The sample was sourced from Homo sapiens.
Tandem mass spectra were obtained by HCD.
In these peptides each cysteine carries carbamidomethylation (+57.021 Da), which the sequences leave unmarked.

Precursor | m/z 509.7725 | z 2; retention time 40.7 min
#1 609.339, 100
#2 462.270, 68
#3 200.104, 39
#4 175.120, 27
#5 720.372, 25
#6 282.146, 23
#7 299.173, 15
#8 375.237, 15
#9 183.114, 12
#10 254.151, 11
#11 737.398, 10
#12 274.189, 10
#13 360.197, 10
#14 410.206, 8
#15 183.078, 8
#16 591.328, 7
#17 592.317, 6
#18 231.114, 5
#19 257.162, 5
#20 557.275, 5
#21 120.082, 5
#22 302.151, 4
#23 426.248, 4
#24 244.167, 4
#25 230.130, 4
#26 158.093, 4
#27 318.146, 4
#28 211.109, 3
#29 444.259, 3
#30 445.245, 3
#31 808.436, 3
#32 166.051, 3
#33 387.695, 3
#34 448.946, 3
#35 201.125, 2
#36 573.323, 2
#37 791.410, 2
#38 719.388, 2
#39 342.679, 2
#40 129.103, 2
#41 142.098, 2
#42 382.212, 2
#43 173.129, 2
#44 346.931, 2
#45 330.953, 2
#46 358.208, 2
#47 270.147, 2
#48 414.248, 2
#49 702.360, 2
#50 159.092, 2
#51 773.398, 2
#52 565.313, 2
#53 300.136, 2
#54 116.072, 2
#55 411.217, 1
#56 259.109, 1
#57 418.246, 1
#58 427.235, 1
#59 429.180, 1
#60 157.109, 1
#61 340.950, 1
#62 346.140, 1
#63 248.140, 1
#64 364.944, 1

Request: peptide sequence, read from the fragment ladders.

The precursor is at m/z 509.7725, its charge is 2+, and its neutral mass is 1017.530 Da.

y series, read from the C-terminus, beginning at water plus a proton (19.018):
y1 175.120: +156.102 = R
y2 274.189: +99.069 = V
y3 375.237: +101.048 = T
y4 462.270: +87.033 = S
y5 609.339: +147.069 = F
y6 737.398: +128.059 = Q
y7 808.436: +71.038 = A
Spacing between the final y ion and MH+: 210.10 = residues not identified by this step

Reading from the N-terminal end, the b series starts at a proton (1.007):
b? 211.109: +210.102 = residues not identified by this step
b? 282.146: +71.037 = A
b? 410.206: +128.060 = Q
b? 557.275: +147.069 = F

These singly charged ions give only part of the sequence: <gap 210.102>AQFSTVR.

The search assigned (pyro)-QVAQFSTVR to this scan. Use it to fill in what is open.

The gap of 210.102 is (pyro)-QV, calculated 210.100.
The whole peptide comes to 1017.524 Da, against 1017.530 measured.

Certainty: 0.99
Identified fragments: {"y1": 175.120, "y2": 274.189, "y3": 375.237, "y4": 462.270, "y5": 609.339, "y6": 737.398, "y7": 808.436, "b2": 211.109, "b3": 282.146, "b4": 410.206, "b5": 557.275, "y1-H2O": 157.109, "y1-NH3": 158.093, "y2-NH3": 257.162, "y3-NH3": 358.208, "y4-H2O": 444.259, "y4-NH3": 445.245, "y5-H2O": 591.328, "y5-NH3": 592.317, "y6-H2O": 719.388, "y6-NH3": 720.372, "y6-H2O++": 360.197, "y7-NH3": 791.410, "a2": 183.114, "a3": 254.151, "a4": 382.212, "int TV-CO": 173.129, "int AQ": 200.104, "int TV": 201.125, "int VAQ": 299.173, "immonium F": 120.082}